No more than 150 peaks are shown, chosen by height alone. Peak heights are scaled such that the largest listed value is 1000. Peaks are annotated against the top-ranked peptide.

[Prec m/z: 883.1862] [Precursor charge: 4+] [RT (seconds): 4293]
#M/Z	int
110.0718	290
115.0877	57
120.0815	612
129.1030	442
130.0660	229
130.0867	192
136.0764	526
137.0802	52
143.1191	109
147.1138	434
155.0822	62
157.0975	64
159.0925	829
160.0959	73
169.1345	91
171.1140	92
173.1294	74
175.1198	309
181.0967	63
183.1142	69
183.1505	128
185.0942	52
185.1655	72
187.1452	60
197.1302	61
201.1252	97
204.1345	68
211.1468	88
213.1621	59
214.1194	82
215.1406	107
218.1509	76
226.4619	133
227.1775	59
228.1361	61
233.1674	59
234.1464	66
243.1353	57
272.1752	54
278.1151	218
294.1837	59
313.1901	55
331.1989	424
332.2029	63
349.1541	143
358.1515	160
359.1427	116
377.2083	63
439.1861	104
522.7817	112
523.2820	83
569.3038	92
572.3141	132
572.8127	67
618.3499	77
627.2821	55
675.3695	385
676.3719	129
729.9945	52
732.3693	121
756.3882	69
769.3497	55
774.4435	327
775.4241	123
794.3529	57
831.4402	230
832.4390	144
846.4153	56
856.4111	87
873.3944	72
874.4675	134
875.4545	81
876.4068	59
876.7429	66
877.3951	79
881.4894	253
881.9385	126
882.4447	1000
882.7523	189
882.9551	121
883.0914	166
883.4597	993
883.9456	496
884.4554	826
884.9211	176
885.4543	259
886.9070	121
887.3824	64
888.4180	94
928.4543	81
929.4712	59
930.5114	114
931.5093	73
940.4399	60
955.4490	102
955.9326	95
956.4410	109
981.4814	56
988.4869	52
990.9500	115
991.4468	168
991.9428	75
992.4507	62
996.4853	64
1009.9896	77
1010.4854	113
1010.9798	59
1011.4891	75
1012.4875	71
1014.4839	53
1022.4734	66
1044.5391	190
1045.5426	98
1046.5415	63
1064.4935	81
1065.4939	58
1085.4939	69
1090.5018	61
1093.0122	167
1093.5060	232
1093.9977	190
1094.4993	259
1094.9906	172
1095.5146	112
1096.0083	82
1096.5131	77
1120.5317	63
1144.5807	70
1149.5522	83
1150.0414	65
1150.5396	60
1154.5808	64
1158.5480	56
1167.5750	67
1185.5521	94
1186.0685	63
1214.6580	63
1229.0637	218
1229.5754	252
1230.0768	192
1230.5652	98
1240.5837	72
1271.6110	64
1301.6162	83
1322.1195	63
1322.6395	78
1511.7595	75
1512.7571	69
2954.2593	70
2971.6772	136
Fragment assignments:
147.1138  y1 +K
234.1464  y2 +S
331.1989  y3 +P
618.3499  y6 +SSL
675.3695  y7 +G
774.4435  y8 +V
1511.7595  y14
756.3882  y14^2+
1093.0122  y19^2+
1158.5480  y20^2+ +M
569.3038  b5
732.3693  b6 +Y
831.4402  b7 +V
930.5114  b8 +V
1044.5391  b9 +N
522.7817  b9^2+
572.3141  b10^2+ +V
1214.6580  b11 +A
928.4543  b16^2+
1009.9896  b17^2+ +Y
1229.0637  b21^2+
1322.1195  b22^2+ +W
129.1030  y1-H2O
130.0867  y1-NH3
313.1901  y3-H2O
157.0975  y3-H2O^2+
1149.5522  y20-H2O^2+
1185.5521  y21-NH3^2+
175.1198  b3-H2O^2+
143.1191  internal VA-CO
171.1140  internal VA
173.1294  internal SL-CO
183.1142  internal SL-H2O
183.1505  internal LP-CO
185.0942  internal PS
185.1655  internal LV-CO
201.1252  internal SL
211.1468  internal LP
213.1621  internal LV
214.1194  internal VN
439.1861  internal PPED
110.0718  immonium H
136.0764  immonium Y
159.0925  immonium W
137.0802  immonium Y 13C
160.0959  immonium W 13C
332.2029  y3 13C
523.2820  b9^2+ 13C
572.8127  b10^2+ 13C
676.3719  y7 13C
832.4390  b7 13C
931.5093  b8 13C
1010.4854  b17^2+ 13C
1010.9798  b17^2+ 13C2
1011.4891  b17^2+ 13C3
1045.5426  b9 13C
1046.5415  b9 13C2
1093.5060  y19^2+ 13C
1229.5754  b21^2+ 13C
1230.0768  b21^2+ 13C2
1512.7571  y14 13C
Best hit: IRPSDYVVNVAMNMQHYPPEDWLVGSSLPSK (99%)
Modified residues: none
Formula: C158H241N41O47S2
Monoisotopic mass: 3528.7170 Da
Precursor mass error: -0.4 ppm
Cleavages seen: 18 of 30
Stretches of unproven order: I1-D5, N13-H16, P18-D21, S26-L28

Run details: Digested with trypsin. For these spectra the fragmentation method was HCD.